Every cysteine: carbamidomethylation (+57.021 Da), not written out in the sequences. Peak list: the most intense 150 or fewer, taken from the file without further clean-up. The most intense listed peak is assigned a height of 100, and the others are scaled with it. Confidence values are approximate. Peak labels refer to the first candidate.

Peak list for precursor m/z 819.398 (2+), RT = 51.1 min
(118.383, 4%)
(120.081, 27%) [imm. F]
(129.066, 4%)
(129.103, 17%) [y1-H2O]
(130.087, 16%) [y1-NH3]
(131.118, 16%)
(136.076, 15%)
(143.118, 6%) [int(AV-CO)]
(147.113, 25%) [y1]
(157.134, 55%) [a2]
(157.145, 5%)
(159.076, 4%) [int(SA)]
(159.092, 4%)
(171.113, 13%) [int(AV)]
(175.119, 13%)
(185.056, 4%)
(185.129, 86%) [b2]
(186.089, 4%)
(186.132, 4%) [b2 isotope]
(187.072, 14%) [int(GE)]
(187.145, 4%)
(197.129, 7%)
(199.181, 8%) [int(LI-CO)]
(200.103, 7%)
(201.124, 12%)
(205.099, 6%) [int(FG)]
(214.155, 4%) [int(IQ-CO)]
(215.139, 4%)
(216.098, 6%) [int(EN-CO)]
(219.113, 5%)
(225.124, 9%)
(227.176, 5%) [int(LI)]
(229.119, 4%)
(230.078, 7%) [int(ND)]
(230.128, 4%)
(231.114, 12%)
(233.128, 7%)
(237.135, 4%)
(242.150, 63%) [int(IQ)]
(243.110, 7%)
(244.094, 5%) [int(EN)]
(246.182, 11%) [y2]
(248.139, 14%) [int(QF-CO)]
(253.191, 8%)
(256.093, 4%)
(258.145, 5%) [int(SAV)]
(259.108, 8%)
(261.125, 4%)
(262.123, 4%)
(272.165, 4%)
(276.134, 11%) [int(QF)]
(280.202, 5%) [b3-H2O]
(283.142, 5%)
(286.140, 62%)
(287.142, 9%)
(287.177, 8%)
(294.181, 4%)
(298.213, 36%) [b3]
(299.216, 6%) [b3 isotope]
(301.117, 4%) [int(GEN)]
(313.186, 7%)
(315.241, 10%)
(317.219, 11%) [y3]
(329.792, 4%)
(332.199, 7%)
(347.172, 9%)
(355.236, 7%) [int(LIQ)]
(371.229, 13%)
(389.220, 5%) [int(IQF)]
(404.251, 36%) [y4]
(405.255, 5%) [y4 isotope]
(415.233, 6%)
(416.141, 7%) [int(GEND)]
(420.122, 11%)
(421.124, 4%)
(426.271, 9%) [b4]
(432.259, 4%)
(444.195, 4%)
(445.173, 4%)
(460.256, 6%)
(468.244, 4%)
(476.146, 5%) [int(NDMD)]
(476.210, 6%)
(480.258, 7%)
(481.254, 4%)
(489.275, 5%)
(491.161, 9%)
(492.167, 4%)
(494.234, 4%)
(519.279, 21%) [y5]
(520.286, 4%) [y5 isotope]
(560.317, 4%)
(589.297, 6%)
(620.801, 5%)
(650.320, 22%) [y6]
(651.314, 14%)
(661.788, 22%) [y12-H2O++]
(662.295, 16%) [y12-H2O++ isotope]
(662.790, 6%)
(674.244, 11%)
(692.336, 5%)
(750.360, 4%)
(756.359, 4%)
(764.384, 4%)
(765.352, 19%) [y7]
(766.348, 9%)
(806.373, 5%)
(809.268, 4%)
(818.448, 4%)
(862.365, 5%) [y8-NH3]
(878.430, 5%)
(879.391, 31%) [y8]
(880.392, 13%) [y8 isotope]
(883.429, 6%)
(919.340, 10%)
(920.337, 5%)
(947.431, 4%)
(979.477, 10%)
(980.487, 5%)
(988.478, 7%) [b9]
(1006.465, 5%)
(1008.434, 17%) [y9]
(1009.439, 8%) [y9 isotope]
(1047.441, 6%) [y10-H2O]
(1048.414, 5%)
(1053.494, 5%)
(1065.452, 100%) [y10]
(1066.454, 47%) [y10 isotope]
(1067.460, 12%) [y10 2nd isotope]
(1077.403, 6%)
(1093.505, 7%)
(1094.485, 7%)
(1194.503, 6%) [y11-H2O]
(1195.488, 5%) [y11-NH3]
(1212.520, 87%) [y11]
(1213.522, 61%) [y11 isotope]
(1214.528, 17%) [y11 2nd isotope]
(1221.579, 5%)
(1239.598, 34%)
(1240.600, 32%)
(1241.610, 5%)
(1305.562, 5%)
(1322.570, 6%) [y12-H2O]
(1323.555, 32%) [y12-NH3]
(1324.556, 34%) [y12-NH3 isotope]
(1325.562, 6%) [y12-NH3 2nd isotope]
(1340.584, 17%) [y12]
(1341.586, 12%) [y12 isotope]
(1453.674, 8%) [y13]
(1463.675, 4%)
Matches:
* ALIQFGENDMDSAVK [99%]
PTMs: none
Elemental formula: C70H112N18O25S
Bonds covered: 13 of 14

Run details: Enzyme: trypsin. Precursor fragmentation: HCD.